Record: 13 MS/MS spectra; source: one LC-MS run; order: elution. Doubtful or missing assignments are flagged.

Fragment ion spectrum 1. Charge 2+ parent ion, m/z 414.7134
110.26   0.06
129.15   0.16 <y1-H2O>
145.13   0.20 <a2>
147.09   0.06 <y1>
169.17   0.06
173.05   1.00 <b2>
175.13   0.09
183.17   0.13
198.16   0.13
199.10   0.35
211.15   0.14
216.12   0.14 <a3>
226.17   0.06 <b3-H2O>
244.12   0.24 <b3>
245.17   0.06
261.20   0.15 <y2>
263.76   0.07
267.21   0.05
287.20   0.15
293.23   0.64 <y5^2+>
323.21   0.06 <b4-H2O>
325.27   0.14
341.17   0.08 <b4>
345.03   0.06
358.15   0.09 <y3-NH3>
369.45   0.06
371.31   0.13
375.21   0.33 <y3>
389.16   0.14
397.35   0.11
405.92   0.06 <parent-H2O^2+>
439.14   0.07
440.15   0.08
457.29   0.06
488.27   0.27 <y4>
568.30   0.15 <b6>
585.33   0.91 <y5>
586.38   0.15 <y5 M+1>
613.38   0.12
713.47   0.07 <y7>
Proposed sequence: N[Deamidated]GAPLNNK
Posterior probability: 99%
Neutral mass: 827.412 Da

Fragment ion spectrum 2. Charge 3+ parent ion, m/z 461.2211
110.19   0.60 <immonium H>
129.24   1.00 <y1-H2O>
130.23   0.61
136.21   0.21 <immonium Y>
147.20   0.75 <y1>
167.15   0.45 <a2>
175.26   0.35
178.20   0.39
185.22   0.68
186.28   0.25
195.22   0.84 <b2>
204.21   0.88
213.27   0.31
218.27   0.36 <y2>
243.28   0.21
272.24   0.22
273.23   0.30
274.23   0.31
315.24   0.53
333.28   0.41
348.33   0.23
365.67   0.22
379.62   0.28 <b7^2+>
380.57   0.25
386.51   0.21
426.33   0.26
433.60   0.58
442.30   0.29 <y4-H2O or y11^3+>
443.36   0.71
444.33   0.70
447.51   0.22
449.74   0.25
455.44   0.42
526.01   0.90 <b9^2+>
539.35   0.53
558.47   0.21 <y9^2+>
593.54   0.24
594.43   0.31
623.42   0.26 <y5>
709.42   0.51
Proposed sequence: GHASHMHYELAK isolated at M+1
Posterior probability: 95%
Neutral mass: 1380.641 Da (M+1 peak)

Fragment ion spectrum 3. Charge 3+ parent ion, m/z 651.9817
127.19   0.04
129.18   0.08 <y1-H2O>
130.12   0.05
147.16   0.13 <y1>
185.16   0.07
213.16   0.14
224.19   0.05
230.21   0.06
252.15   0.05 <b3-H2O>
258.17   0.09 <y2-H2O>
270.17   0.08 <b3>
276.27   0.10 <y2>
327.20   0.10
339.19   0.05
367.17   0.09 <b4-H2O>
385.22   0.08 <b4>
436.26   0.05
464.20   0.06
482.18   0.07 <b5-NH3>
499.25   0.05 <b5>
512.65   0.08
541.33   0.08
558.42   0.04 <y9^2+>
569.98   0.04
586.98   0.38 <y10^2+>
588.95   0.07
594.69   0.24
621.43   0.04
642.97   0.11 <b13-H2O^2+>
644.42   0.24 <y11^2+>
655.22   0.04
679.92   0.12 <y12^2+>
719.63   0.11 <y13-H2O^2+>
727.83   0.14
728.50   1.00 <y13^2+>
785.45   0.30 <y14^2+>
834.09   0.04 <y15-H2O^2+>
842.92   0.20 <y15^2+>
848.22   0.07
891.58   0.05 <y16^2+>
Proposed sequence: DGPDNPAN[Deamidated]GPRPLYNVEK
Posterior probability: 85%
Other contenders: DGPDNPANGPRPLYN[Deamidated]VEK (confidence 10%)
The fragments leave the site open.
Neutral mass: 1952.923 Da

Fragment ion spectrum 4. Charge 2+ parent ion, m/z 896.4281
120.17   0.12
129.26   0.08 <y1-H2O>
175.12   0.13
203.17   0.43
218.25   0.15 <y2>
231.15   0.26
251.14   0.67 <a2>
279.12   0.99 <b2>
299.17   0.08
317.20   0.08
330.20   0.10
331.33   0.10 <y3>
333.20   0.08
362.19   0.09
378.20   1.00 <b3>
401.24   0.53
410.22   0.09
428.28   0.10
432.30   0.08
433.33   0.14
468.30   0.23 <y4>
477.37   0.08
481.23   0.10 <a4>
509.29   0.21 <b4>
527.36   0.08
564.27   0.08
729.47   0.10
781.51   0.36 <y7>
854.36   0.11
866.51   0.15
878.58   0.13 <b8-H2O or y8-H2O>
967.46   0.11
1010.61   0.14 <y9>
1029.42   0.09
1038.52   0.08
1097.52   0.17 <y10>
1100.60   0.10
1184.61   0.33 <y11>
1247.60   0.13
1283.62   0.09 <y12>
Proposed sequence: FMVMVSSNN[Deamidated]GQQHIAK
Posterior probability: 90%
Other contenders: FMVMVSSN[Deamidated]NGQQHIAK (confidence 5%)
The fragments leave the site open.
Neutral mass: 1790.842 Da

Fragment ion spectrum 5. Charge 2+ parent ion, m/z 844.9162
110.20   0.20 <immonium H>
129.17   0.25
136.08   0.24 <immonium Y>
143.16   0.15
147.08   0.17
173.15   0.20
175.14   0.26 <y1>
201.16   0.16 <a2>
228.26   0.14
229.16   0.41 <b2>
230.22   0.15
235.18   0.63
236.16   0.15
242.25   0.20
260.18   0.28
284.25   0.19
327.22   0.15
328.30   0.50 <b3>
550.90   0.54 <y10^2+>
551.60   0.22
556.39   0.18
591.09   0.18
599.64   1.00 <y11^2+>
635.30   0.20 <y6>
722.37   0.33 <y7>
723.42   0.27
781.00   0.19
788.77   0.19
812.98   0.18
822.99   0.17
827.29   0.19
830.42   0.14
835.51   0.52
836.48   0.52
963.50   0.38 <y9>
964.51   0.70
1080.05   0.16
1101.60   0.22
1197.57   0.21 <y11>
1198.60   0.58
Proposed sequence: LDVYPHQLSGGMSQR isolated at M+1
Posterior probability: 98%
Neutral mass: 1687.818 Da (M+1 peak)

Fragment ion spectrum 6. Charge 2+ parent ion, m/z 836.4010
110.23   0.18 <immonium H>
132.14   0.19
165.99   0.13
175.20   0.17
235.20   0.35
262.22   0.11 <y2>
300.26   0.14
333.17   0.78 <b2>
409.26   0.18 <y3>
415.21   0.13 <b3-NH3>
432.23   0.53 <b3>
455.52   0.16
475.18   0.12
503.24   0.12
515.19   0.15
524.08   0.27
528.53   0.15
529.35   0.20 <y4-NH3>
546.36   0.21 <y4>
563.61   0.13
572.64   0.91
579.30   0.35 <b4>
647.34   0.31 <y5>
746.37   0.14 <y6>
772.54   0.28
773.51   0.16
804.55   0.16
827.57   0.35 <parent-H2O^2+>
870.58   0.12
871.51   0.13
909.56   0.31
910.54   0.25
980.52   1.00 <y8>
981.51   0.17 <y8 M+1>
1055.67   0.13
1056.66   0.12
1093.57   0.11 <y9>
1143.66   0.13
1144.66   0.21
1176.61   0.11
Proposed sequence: NW[Dioxidation]VM[Oxidation]IPHVTHFDK
Posterior probability: 90%
Neutral mass: 1670.787 Da

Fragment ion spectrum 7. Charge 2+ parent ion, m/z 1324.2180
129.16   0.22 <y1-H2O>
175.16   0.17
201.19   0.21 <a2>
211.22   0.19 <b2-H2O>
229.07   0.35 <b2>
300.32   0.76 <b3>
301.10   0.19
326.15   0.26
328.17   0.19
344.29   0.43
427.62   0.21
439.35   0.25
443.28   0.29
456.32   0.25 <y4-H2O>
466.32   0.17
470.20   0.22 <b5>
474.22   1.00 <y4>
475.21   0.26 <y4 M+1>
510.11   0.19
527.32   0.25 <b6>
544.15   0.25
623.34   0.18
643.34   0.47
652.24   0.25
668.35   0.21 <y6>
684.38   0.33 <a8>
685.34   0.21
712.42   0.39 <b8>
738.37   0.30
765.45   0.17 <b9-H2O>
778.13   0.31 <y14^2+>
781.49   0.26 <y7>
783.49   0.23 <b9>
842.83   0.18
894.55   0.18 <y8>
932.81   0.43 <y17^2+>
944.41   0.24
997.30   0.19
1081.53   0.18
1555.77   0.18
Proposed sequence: DIALGGQGAPLVPAFHHALLGHPTEK isolated at M+1
Posterior probability: 90%
Neutral mass: 2646.421 Da (M+1 peak)

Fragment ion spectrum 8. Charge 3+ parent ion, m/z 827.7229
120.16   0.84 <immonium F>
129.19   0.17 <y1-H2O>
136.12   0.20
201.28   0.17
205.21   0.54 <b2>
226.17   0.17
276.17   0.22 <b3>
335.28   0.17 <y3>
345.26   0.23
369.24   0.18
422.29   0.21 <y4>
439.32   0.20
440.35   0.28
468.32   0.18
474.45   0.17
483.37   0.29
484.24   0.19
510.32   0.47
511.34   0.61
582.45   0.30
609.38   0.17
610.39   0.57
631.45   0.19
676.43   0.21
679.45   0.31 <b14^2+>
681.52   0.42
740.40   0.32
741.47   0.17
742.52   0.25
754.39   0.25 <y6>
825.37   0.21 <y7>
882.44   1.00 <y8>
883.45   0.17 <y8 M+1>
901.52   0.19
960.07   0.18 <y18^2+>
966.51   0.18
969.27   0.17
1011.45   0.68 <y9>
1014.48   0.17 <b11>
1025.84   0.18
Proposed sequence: FGASISGSHVAIDDIEGAW[Dioxidation]NSSTK
Posterior probability: 40%
Neutral mass: 2480.147 Da

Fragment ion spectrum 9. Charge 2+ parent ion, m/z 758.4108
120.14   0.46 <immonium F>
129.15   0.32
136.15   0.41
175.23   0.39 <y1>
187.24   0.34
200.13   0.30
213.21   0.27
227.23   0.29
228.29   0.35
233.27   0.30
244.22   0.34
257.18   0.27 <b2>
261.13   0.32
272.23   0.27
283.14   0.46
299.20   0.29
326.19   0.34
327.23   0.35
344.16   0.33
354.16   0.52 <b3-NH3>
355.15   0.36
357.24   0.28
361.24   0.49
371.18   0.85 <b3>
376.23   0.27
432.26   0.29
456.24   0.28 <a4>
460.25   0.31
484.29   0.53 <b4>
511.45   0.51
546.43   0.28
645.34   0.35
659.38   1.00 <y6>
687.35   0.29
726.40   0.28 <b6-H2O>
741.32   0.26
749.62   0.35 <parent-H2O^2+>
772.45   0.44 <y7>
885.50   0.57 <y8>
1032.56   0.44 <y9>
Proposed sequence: [Delta:H(2)C(2)]-TENLFILPASQTR
Posterior probability: 80%
Neutral mass: 1514.807 Da

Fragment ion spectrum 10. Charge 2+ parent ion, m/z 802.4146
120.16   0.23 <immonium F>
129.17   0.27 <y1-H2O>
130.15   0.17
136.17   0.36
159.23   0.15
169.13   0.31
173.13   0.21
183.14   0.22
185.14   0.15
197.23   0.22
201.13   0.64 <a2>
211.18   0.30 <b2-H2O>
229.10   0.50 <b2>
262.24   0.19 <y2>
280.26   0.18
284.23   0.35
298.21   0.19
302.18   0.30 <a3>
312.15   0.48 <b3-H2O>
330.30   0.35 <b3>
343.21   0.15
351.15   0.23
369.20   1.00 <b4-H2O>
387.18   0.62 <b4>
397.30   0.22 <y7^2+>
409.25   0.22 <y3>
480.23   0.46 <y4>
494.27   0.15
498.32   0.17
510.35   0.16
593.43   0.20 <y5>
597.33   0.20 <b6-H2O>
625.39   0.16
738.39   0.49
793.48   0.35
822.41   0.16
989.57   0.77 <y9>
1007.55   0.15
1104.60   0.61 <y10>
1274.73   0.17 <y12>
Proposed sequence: [Acetyl]-DATGIDPVSLIAFDK
Posterior probability: 80%
Neutral mass: 1602.815 Da

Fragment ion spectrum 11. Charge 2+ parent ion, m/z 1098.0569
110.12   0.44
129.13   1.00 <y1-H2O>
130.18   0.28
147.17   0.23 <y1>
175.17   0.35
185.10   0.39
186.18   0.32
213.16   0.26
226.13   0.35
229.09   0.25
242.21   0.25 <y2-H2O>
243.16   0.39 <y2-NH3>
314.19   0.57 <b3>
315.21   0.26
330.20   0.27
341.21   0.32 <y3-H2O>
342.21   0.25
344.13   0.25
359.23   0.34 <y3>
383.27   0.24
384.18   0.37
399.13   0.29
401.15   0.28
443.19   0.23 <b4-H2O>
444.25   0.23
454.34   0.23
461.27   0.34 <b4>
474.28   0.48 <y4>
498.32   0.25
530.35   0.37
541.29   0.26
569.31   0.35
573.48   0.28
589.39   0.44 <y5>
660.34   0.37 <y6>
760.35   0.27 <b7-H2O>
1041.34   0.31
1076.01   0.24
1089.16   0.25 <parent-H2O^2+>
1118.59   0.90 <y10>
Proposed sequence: ANQFLGM[Oxidation]DALPTFIAN[Deamidated]DVIK
Posterior probability: 90%
Neutral mass: 2194.099 Da

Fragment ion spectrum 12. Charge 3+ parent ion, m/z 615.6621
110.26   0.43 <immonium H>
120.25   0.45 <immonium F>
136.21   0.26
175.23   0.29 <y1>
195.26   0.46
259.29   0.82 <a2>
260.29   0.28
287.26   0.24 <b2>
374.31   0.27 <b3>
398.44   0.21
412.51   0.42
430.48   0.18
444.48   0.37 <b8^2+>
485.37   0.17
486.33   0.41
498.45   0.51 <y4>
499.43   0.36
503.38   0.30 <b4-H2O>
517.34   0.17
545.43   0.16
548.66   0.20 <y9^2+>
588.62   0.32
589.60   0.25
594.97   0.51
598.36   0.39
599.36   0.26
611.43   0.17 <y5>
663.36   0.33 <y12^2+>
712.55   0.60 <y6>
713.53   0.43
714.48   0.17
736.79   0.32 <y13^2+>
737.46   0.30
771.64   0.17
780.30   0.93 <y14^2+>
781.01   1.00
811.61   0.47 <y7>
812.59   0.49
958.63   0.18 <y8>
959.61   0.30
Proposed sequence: [Delta:H(2)C(2)]-M[Oxidation]LSFGGDHFVTLPLLR
Posterior probability: 85%
Neutral mass: 1843.964 Da

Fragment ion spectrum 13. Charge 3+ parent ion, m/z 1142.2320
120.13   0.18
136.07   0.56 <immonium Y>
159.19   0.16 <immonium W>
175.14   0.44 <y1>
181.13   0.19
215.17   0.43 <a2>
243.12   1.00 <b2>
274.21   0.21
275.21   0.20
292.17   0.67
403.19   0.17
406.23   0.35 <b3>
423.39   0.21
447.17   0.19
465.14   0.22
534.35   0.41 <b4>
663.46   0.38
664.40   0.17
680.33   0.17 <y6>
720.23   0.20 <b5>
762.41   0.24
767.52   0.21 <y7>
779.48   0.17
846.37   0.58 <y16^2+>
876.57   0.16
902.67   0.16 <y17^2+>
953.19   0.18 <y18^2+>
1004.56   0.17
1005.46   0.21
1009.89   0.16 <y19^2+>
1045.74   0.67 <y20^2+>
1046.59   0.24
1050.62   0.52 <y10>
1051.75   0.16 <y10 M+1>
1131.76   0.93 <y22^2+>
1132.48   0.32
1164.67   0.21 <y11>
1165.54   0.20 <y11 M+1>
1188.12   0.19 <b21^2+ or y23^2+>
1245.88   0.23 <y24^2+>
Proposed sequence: LEYQWTNN[Deamidated]IGDANTIGTRPDNGLLSVGVSYR
Posterior probability: 45%
Other contenders: LEYQWTNNIGDANTIGTRPDN[Deamidated]GLLSVGVSYR (confidence 20%); LEYQWTN[Deamidated]NIGDANTIGTRPDNGLLSVGVSYR (confidence 15%); LEYQWTNNIGDANTIGTRPDNGLLSVGVSYR isolated at M+1 (confidence 10%)
Neutral mass: 3423.674 Da

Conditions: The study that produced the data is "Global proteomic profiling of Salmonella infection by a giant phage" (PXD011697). Taxonomy: Salmonella phage SPN3US. Conditions of this sample: material: cells; medium: M9CA medium with glucose. Proteolytic enzyme: trypsin. Acquired on Orbitrap Fusion Lumos. Fragments were measured at unit resolution, so match them within 0.5 m/z.